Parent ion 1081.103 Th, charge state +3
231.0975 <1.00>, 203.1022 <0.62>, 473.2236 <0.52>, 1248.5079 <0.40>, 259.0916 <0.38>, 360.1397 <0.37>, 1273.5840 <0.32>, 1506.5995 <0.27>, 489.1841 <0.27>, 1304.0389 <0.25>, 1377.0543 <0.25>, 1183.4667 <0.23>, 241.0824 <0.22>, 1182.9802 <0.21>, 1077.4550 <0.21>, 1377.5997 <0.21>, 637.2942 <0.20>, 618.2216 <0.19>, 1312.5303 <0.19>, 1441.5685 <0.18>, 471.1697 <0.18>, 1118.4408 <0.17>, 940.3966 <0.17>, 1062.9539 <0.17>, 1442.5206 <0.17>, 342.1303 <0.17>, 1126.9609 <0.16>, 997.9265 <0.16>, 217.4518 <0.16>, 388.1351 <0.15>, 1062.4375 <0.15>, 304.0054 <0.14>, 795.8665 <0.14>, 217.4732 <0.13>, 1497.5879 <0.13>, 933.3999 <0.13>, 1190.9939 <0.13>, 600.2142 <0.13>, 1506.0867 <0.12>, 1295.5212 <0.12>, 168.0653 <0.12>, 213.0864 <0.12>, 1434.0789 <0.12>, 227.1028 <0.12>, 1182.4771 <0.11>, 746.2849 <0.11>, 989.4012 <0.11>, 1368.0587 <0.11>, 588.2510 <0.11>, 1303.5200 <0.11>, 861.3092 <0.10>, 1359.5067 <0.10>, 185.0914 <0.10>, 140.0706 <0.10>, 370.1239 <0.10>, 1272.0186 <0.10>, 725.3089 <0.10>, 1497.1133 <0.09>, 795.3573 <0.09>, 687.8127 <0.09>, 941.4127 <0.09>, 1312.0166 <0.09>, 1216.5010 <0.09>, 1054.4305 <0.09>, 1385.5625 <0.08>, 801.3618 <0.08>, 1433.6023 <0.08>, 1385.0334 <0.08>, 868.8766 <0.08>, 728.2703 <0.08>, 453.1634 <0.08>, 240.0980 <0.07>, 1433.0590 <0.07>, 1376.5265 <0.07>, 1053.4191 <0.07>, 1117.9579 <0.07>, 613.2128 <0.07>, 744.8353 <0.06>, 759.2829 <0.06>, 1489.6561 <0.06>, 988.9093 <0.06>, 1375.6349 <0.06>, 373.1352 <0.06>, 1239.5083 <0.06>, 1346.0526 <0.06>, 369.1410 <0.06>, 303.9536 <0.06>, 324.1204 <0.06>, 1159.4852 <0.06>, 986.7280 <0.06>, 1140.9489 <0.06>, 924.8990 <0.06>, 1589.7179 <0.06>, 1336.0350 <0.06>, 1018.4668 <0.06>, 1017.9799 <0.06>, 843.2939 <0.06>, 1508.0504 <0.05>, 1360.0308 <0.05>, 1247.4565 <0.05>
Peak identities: 203.1022 = a2, 213.0864 = b2-H2O, 227.1028 = int PE, 231.0975 = b2, 241.0824 = int EE-H2O, 259.0916 = int EE, 342.1303 = b3-H2O, 360.1397 = b3, 370.1239 = int EEE-H2O, 373.1352 = int EQD, 388.1351 = int EEE, 471.1697 = b4-H2O, 473.2236 = y4, 489.1841 = b4, 588.2510 = y5, 600.2142 = b5-H2O, 618.2216 = b5, 637.2942 = y11 2+, 687.8127 = y12 2+, 725.3089 = y6, 728.2703 = b6-H2O, 744.8353 = y13 2+, 746.2849 = b6, 795.3573 = y14 2+, 843.2939 = b7-H2O, 861.3092 = b7, 868.8766 = y15 2+, 924.8990 = y16-NH3 2+, 933.3999 = y16 2+, 940.3966 = y8, 988.9093 = y17-H2O 2+, 989.4012 = y17-NH3 2+, 997.9265 = y17 2+, 1062.4375 = y18 2+, 1077.4550 = y9, 1117.9579 = y19-H2O 2+, 1118.4408 = y19-NH3 2+, 1126.9609 = y19 2+, 1159.4852 = y10-NH3, 1182.4771 = y20-NH3 2+, 1182.9802 = y20-NH3 2+ M+1, 1190.9939 = y20 2+, 1216.5010 = y21-CH4SO 2+, 1239.5083 = y21-H2O 2+, 1247.4565 = b10, 1248.5079 = y21 2+, 1273.5840 = y11, 1303.5200 = y22-H2O 2+, 1304.0389 = y22-NH3 2+, 1312.5303 = y22 2+, 1368.0587 = y23-H2O 2+, 1376.5265 = b23-NH3 2+, 1377.0543 = y23 2+, 1385.0334 = b23 2+, 1433.0590 = y24-NH3 2+, 1441.5685 = y24 2+, 1497.1133 = y25-H2O 2+, 1497.5879 = y25-NH3 2+, 1506.0867 = y25 2+, 1506.5995 = y25 2+ M+1, 1589.7179 = y14
Possible peptides:
#1 TEEEEQDQEEEEM[Oxidation]TNTPVHSQHDPEDL, 99%
PTMs: oxidation on M13; Elemental formula: C129H193N35O61S; Intensity explained: 74%; Organism: Bos taurus

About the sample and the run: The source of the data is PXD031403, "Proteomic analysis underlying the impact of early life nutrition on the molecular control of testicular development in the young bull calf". Sample species: Bos taurus. Proteins were cut into peptides with trypsin. Instrument: Q Exactive, HCD.